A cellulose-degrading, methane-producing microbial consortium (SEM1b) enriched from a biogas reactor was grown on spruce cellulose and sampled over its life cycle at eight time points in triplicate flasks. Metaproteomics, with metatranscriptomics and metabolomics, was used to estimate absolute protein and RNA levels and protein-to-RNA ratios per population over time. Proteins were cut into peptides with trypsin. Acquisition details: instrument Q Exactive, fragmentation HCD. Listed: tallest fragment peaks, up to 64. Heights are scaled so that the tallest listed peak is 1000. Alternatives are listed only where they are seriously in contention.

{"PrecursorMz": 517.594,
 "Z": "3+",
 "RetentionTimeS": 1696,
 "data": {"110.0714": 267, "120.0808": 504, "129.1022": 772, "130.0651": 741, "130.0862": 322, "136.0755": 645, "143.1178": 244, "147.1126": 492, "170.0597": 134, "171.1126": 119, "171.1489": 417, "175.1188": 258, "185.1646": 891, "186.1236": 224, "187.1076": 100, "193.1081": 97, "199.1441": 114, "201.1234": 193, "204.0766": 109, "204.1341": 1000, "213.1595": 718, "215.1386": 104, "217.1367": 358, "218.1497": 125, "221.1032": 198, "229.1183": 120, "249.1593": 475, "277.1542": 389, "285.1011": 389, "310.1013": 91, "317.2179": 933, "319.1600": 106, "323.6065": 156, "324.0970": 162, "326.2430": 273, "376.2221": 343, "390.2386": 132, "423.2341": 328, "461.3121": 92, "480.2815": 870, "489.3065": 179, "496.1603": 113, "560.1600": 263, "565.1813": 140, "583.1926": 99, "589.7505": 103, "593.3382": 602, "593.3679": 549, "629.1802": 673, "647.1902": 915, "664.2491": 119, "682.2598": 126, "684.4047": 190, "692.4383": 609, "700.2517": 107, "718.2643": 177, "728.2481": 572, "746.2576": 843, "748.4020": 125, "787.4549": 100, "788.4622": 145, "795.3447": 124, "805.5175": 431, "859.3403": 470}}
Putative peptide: HM(+15.99)C(+57.02)DSVLVLYLGK (99%)
Share of listed intensity explained: 74% | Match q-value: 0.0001 | Protein's organism: Coprothermobacter proteolyticus | Neutral mass: 1549.760 Da | Residues the ladder does not order: H1-M2, C3-D4
Fragment annotation:
110.0714 imm(H)
129.1022 y1-H2O
130.0862 y1-NH3
136.0755 imm(Y)
143.1178 int(LG-CO)
147.1126 y1
171.1126 int(LG)
185.1646 int(VL-CO)
186.1236 y2-H2O
187.1076 y2-NH3
204.1341 y2
213.1595 int(VL)
221.1032 b2-CH4SO
249.1593 int(LY-CO)
277.1542 int(LY)
285.1011 b2
317.2179 y3
324.0970 b5++
326.2430 int(LVL)
376.2221 int(VLY)
390.2386 int(LYL)
480.2815 y4
489.3065 int(LVLY)
496.1603 b4-CH4SO
560.1600 b4
583.1926 b5-CH4SO
593.3679 y5
629.1802 b5-H2O
647.1902 b5
682.2598 b6-CH4SO
692.4383 y6
718.2643 a6
728.2481 b6-H2O
746.2576 b6
795.3447 b7-CH4SO
805.5175 y7
859.3403 b7